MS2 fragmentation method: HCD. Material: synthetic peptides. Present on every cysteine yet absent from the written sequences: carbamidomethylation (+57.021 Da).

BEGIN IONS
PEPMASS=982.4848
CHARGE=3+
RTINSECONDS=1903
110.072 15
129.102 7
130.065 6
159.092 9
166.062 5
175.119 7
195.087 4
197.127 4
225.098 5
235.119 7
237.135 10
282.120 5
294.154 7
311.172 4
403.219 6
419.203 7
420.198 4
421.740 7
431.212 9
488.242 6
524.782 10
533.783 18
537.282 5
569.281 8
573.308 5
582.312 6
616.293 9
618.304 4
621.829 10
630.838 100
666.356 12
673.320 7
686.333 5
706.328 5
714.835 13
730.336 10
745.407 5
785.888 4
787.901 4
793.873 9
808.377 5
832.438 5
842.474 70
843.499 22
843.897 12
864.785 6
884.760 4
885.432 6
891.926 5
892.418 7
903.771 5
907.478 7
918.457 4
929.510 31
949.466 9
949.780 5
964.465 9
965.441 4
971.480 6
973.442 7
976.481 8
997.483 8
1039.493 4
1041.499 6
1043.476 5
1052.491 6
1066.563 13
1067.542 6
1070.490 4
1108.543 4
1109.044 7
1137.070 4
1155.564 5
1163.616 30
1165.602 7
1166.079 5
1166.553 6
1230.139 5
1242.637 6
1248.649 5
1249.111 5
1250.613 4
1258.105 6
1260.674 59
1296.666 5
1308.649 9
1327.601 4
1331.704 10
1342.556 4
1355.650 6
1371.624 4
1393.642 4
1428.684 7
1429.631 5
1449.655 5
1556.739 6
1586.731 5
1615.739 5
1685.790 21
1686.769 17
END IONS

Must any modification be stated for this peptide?
No reportable modification.

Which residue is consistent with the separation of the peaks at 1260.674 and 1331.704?
The observed gap, 71.030, agrees with the residue mass of alanine (A), 71.037.

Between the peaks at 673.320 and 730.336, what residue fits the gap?
The gap amounts to 57.016; the matching residue is glycine (G) at residue mass 57.021.

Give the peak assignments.
110.072 imm. H
159.092 imm. W
175.119 y1
195.087 int(HG)
225.098 int(HS)
235.119 int(PH)
237.135 b2
294.154 b3
403.219 a4
419.203 int(PPHS)
421.740 y8^2+
431.212 b4
488.242 b5
524.782 y10-18^2+
533.783 y10^2+
569.281 b14-18^2+
573.308 y11-18^2+
582.312 y11^2+
616.293 b7
621.829 y12-18^2+
630.838 y12^2+
666.356 y13^2+
673.320 b8
686.333 b16^2+
714.835 b17^2+
730.336 b9
745.407 y7
787.901 y15^2+
842.474 y8
891.926 b20^2+
903.771 y29^3+
929.510 y9
949.466 y30^3+
976.481 prec-18^3+
997.483 b12
1043.476 b23-18^2+
1052.491 b23^2+
1066.563 y10
1108.543 y22^2+
1109.044 y22^2+ isotope
1137.070 y23^2+
1155.564 b14
1163.616 y11
1165.602 y24^2+
1242.637 y12-18
1249.111 y27-18^2+
1258.105 y27^2+
1260.674 y12
1331.704 y13
1371.624 b16
1428.684 b17
1685.790 b19

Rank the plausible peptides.
VHGHGGAGGPGLSASEGWAPPHSPPSVLSSR
How sure: firm, 99%
Runners-up: nothing close